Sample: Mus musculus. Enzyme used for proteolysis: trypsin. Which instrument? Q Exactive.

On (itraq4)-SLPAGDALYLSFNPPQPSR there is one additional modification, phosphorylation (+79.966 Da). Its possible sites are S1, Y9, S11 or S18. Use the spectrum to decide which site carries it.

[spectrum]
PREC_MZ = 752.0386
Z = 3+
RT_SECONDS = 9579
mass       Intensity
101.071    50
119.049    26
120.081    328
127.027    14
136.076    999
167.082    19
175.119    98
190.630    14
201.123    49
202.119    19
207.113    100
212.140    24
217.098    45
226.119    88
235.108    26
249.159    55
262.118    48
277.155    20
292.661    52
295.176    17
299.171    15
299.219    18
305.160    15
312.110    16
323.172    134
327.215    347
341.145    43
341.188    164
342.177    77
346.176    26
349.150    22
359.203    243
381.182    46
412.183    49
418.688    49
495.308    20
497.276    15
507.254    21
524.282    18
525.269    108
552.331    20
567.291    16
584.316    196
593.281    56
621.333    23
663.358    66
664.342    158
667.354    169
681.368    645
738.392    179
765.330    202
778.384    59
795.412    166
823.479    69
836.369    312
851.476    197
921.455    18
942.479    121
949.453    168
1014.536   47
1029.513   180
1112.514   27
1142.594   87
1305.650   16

The site is S1, and the peptide is written (itraq4)-S(ph)LPAGDALYLSFNPPQPSR. It is S1, and not Y9, that fits b6+ at 765.330, b7+ at 836.369 and b8+ at 949.453. It is S1, and not S11, that fits b6+ at 765.330, b7+ at 836.369 and y9+ at 1029.513. On the basis of y3+ at 359.203, y6+ at 681.368 and b7+ at 836.369, the site that fits is S1, not S18.

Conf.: 0.99
Assigned peaks: 101.071 immonium Q, 120.081 immonium F, 136.076 immonium Y, 175.119 y1+, 201.123 internal LS, 207.113 internal SF-CO, 217.098 internal SF-H2O, 226.119 internal PQ, 235.108 internal SF, 249.159 internal LY-CO, 262.118 internal FN, 277.155 internal LY, 292.661 y5++, 312.110 b1+, 323.172 internal PPQ, 327.215 b2-H3PO4+, 341.145 internal PAGD, 341.188 y6++, 342.177 y3-NH3+, 349.150 internal SFN, 359.203 y3+, 412.183 internal PAGDA, 495.308 b4-H3PO4+, 507.254 internal PPQPS, 525.269 internal PAGDAL, 552.331 b5-H3PO4+, 567.291 y5-NH3+, 584.316 y5+, 593.281 b4+, 663.358 y6-H2O+, 664.342 y6-NH3+, 667.354 b6-H3PO4+, 681.368 y6+, 738.392 b7-H3PO4+, 765.330 b6+, 778.384 y7-NH3+, 795.412 y7+, 836.369 b7+, 851.476 b8-H3PO4+, 921.455 a8+, 942.479 y8+, 949.453 b8+, 1014.536 b9-H3PO4+, 1029.513 y9+, 1112.514 b9+, 1142.594 y10+, 1305.650 y11+